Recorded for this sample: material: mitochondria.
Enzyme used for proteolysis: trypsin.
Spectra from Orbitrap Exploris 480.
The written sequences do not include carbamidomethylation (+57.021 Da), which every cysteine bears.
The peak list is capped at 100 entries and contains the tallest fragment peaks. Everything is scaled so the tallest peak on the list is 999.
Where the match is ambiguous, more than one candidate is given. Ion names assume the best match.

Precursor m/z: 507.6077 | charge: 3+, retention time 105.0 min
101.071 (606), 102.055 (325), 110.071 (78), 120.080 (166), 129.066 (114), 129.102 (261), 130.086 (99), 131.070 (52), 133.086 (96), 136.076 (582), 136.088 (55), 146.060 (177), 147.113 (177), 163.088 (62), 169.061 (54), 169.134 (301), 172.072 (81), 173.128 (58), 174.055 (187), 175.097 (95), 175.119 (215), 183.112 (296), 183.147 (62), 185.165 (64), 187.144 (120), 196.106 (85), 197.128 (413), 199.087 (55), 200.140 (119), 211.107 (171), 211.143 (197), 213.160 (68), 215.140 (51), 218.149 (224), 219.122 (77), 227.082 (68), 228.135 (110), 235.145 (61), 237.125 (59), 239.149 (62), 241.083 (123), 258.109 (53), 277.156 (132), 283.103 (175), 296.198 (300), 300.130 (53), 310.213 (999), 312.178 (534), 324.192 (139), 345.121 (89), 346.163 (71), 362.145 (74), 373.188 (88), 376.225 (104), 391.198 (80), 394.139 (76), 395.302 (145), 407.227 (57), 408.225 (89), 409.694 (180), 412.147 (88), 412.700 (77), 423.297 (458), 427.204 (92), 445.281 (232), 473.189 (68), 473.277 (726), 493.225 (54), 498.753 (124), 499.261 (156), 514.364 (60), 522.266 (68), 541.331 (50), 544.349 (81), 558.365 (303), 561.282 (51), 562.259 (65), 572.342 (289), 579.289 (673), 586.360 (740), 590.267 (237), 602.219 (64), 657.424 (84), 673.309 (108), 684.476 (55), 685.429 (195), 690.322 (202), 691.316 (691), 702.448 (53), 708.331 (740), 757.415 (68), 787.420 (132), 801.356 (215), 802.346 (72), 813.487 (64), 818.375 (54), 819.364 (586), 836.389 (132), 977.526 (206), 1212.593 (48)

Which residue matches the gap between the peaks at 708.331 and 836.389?
The gap equals 128.058 and corresponds to glutamine (Q), which has a residue mass of 128.059.

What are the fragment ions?
310.213 -> b3 | 586.360 -> b5 | 708.331 -> y6 | 473.277 -> PVLY internal | 579.289 -> y5 | 101.071 -> immonium Q | 819.364 -> y7-17 | 136.076 -> immonium Y | 423.297 -> b4 | 197.128 -> PV internal | 102.055 -> immonium E | 558.365 -> a5 | 169.134 -> PV-28 internal | 572.342 -> PVLYV internal | 129.102 -> y1-18 | 218.149 -> y2 | 690.322 -> y6-18 | 211.143 -> b2 | 685.429 -> b6 | 409.694 -> y7-18^2 | 147.113 -> y1 | 395.302 -> a4 | 277.156 -> LY internal | 836.389 -> y7 | 200.140 -> y2-18 | 228.135 -> VQ internal | 376.225 -> VLY internal | 130.086 -> y1-17 | 408.225 -> y3 | 172.072 -> GN internal | 391.198 -> y3-17 | 362.145 -> GNW(+3.99) internal | 522.266 -> y4 | 213.160 -> VL internal | 562.259 -> y5-17 | 813.487 -> b7 | 185.165 -> VL-28 internal | 183.147 -> a2 | 818.375 -> y7-18 | 258.109 -> QE internal

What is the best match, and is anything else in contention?
#1 IPVLYVQEGNW(+3.99)AK (prob. 0.90)

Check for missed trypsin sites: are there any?
It has none.

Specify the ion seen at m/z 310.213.
Peak at m/z 310.213, assigned b3: the first 3 residues (IPV), charge 1+.

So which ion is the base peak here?
For m/z 310.213, the assignment is b3: the first 3 residues (IPV), charge 1+.

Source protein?
Mitochondrial inner membrane m-AAA protease component YTA12 (YTA12, P40341), residues 281 to 293.